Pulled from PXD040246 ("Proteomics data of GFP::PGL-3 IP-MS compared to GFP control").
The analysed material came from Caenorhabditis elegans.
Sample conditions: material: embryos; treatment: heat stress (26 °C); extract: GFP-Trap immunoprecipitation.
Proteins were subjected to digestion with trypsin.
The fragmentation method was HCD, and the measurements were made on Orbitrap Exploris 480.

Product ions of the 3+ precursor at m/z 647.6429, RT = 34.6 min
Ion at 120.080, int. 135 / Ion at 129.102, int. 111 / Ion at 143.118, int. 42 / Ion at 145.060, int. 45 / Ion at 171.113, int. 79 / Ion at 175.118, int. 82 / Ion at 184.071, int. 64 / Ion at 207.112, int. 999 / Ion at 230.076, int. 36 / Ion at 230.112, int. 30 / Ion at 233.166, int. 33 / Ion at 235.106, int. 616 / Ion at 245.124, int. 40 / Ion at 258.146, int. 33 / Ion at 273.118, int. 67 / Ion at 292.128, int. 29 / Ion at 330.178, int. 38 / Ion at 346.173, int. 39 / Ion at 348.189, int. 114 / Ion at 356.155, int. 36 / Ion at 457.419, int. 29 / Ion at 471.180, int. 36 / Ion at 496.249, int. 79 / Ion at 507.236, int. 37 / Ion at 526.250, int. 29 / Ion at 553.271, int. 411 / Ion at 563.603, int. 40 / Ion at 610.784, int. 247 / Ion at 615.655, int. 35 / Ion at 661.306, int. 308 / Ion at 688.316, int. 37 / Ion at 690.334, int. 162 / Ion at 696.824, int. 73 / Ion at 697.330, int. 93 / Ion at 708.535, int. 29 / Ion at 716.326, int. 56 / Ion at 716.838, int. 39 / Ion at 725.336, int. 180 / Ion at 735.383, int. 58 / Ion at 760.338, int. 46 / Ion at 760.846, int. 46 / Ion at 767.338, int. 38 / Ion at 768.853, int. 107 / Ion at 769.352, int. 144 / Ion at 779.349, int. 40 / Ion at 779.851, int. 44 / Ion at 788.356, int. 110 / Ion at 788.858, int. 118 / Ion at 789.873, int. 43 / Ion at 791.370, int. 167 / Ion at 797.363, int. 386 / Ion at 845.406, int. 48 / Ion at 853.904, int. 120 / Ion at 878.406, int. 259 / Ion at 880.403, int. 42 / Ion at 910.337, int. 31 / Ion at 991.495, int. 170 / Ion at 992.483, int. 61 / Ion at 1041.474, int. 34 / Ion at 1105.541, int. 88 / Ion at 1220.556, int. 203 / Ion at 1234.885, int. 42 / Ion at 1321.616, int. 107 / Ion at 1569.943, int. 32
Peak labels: {"a2": 207.112, "b2": 235.106, "y5": 553.271, "y16++": 797.363, "y12++": 661.306, "y8": 878.406, "y11++": 610.784, "y11": 1220.556, "y14++": 725.336, "y9": 991.495, "y7": 791.370, "y6": 690.334, "y15++ M+1": 769.352, "immonium F": 120.080, "y17++": 853.904, "y16-NH3++": 788.858, "b3": 348.189, "y16-H2O++": 788.356, "y15++": 768.853, "y12": 1321.616, "y13++ M+1": 697.330, "y10": 1105.541, "y1": 175.118, "int LG": 171.113, "y4": 496.249, "y13++": 696.824, "int GSGA": 273.118, "y14-H2O++": 716.326, "y15-NH3++ M+1": 760.846, "y15-NH3++": 760.338, "int GS": 145.060, "int LG-CO": 143.118, "b3-H2O": 330.178, "y13-NH3++": 688.316, "int N(deam)N": 230.076, "int LGS": 258.146, "int GAT": 230.112}
Shortlist:
* SFLGSGATN(deam)NLSTHGSSFR, 0.80
* SFLGSGATNN(deam)LSTHGSSFR, 0.20
Too few site-determining ions to place the modification firmly.
Source protein: HTH OST-type domain-containing protein (lotr-1, A5Z2T6)
Measured neutral mass: 1939.907 Da